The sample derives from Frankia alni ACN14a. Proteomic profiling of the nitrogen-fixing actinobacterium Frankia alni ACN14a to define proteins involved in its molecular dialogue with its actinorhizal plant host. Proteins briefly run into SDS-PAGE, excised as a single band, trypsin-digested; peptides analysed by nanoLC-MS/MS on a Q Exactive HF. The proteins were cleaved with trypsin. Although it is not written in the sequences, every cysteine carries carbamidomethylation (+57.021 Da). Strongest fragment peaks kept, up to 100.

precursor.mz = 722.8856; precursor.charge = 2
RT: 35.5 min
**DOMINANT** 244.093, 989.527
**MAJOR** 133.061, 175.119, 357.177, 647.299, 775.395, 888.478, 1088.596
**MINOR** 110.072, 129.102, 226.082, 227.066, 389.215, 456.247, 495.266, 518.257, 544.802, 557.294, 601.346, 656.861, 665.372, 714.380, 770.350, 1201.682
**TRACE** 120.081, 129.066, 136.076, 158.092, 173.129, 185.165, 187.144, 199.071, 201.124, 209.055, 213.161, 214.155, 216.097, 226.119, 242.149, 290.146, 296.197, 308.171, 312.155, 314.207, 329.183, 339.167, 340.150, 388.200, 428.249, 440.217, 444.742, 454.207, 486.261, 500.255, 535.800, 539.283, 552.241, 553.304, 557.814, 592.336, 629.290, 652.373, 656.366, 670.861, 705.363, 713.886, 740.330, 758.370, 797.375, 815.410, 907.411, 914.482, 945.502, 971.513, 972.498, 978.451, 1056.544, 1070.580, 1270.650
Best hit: DQIVTLKEEVDR - high, 99%
Mods: none; Elemental formula: C61H105N17O23; Monoisotopic mass: 1443.7569 Da; Bond coverage: 11 of 11; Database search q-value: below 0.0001; Source protein: Proteasome-associated ATPase (arc, Q0RLU1); Protein positions: 92-103; Taxon: Frankia alni; Observed mass: 1443.757 Da
What each peak is: 175.119 -> y1, 290.146 -> y2, 389.215 -> y3, 518.257 -> y4, 647.299 -> y5, 775.395 -> y6, 388.200 -> y6(2+), 888.478 -> y7, 444.742 -> y7(2+), 989.527 -> y8, 495.266 -> y8(2+), 1088.596 -> y9, 544.802 -> y9(2+), 1201.682 -> y10, 601.346 -> y10(2+), 665.372 -> y11(2+), 244.093 -> b2, 357.177 -> b3, 456.247 -> b4, 557.294 -> b5, 1270.650 -> b11, 158.092 -> y1-NH3, 629.290 -> y5-H2O, 758.370 -> y6-NH3, 971.513 -> y8-H2O, 972.498 -> y8-NH3, 486.261 -> y8-H2O(2+), 1070.580 -> y9-H2O, 535.800 -> y9-H2O(2+), 592.336 -> y10-H2O(2+), 656.366 -> y11-H2O(2+), 656.861 -> y11-NH3(2+), 226.082 -> b2-H2O, 227.066 -> b2-NH3, 339.167 -> b3-H2O, 340.150 -> b3-NH3, 539.283 -> b5-H2O, 216.097 -> a2, 329.183 -> a3, 428.249 -> a4, 713.886 -> parent-H2O(2+), 173.129 -> internal-VT-CO, 185.165 -> internal-IV-CO, 201.124 -> internal-VT, 213.161 -> internal-IV, 214.155 -> internal-QI-CO, 242.149 -> internal-QI, 296.197 -> internal-IVT-H2O, 314.207 -> internal-IVT